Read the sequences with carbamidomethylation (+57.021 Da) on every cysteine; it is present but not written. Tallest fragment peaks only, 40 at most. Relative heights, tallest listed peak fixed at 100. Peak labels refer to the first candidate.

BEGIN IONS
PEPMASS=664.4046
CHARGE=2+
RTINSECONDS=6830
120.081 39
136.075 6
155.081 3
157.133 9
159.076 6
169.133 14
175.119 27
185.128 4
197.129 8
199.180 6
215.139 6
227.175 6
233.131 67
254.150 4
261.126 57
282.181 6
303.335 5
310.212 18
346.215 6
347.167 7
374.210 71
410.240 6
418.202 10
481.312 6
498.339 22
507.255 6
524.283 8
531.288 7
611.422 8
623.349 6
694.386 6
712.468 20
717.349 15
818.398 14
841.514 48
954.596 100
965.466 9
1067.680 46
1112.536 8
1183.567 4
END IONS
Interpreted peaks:
- 954.60: y(8)
- 374.21: b(3)
- 233.13: a(2)
- 261.13: b(2)
- 841.51: y(7)
- 1067.68: y(9)
- 175.12: y(1)
- 498.34: y(4)
- 712.47: y(6)
- 310.21: b(3)-CH4SO
- 197.13: b(2)-CH4SO
- 611.42: y(5)
- 481.31: y(4)-NH3
- 227.18: int(LI)
- 215.14: int(TL)
- 346.22: a(3)
- 199.18: int(LI-CO)
Sequence: M(ox)LIIETLPLLR 99%
Formula: C61H110N14O16S
Precursor mass error: +0.1 ppm
Explained intensity: 72%
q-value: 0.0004
Residues whose order the peaks leave open: M1-L2, P8-L10

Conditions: Proteins were subjected to digestion with trypsin. Instrument | Q Exactive HF.